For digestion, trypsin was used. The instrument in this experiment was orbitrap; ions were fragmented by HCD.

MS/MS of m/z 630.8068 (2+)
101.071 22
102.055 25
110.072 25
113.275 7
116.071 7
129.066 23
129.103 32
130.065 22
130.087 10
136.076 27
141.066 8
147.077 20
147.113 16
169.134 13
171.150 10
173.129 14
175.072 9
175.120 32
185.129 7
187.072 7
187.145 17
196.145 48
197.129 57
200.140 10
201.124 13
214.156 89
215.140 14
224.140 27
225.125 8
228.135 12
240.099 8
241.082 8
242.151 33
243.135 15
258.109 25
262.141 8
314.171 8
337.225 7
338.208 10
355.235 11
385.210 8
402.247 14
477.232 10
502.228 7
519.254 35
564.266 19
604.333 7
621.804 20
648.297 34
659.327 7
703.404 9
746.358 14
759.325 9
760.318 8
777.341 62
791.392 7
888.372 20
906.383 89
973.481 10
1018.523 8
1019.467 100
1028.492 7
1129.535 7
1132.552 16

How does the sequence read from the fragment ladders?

Given a precursor m/z of 630.8068 and a charge of 2+, the neutral mass equals 1259.599 Da.

Stepping through the y ions from the C-terminus, beginning from water plus a proton (19.018):
y1 147.077: +128.059 = Q
y? 519.254: +372.177 = possibly W + W
y? 648.297: +129.043 = E
y? 777.341: +129.044 = E
y? 906.383: +129.042 = E
y? 1019.467: +113.084 = L/I
y? 1132.552: +113.085 = L/I
Delta mass, final y ion to intact peptide (MH+): 128.05 = Q

Stepping through the b ions from the N-terminus, beginning from a proton (1.007):
b2 242.151: +241.144 = a gap (could be L/I + Q, in either order)
b3 355.235: +113.084 = L/I

That gives QLLEEE{372.177}Q; these steps do not settle the rest. Leu and Ile weigh the same, so both are written L.

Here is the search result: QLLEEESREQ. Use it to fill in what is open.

SRE weighs 372.176, for the gap of 372.177.
The peptide's calculated mass is 1259.599 Da.

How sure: high, 99%
Fragment matches: y8 = 1019.467, y7 = 906.383, a2 = 214.156, y6 = 777.341, y4 = 519.254, y5 = 648.297, b2 = 242.151, b2-H2O = 224.140, y2-H2O = 258.109, immonium E = 102.055, y1-H2O = 129.066, a1 = 101.071, y1 = 147.077, y7-H2O = 888.372, parent-H2O++ = 621.804, y9 = 1132.552, int LE = 243.135, int LE-CO = 215.140, b3 = 355.235, b3-NH3 = 338.208, y6-H2O = 759.325, y6-NH3 = 760.318, b2-NH3 = 225.125, b3-H2O = 337.225, y4-NH3 = 502.228